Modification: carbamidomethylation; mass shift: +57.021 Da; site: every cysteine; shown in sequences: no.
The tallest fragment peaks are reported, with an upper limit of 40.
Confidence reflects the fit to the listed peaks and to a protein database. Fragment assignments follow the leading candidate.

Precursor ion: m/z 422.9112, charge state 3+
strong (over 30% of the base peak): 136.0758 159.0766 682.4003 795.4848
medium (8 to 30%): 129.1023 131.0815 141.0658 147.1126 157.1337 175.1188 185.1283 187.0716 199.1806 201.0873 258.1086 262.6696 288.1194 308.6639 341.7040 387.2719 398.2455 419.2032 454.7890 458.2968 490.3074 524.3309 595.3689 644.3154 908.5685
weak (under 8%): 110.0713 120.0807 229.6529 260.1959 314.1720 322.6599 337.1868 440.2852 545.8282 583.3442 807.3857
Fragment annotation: 175.1188 y1 | 387.2719 y3 | 524.3309 y4 | 262.6696 y4++ | 595.3689 y5 | 682.4003 y6 | 341.7040 y6++ | 795.4848 y7 | 398.2455 y7++ | 908.5685 y8 | 454.7890 y8++ | 490.3074 y9++ | 583.3442 y11++ | 159.0766 b2 | 288.1194 b3 | 545.8282 y10-H2O++ | 141.0658 b2-H2O | 131.0815 a2 | 157.1337 int. AL-CO | 185.1283 int. AL | 187.0716 int. GE | 201.0873 int. EA | 258.1086 int. GEA | 314.1720 int. EAL | 110.0713 imm. H
Possible peptides:
1. TGEALISAHLVR | very strong, 99%
Formula: C55H95N17O17
Mass error: +2.0 ppm
Share of listed intensity explained: 72%
Bonds covered: 10 of 11
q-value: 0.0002
Protein's organism: Mus musculus
Residues whose order the peaks leave open: L10-V11

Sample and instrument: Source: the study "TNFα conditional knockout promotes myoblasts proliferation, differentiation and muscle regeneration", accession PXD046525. The biological source of the sample is Mus musculus. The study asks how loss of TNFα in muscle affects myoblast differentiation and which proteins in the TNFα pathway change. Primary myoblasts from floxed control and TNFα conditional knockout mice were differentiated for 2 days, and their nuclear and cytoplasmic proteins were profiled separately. Conditions of this sample: material: primary myoblasts; genotype: floxed control (Tnf flox); time: 2 days differentiation; extract: cytoplasmic protein fraction. The protease used was trypsin. Which instrument and fragmentation? Orbitrap Exploris 480 and HCD.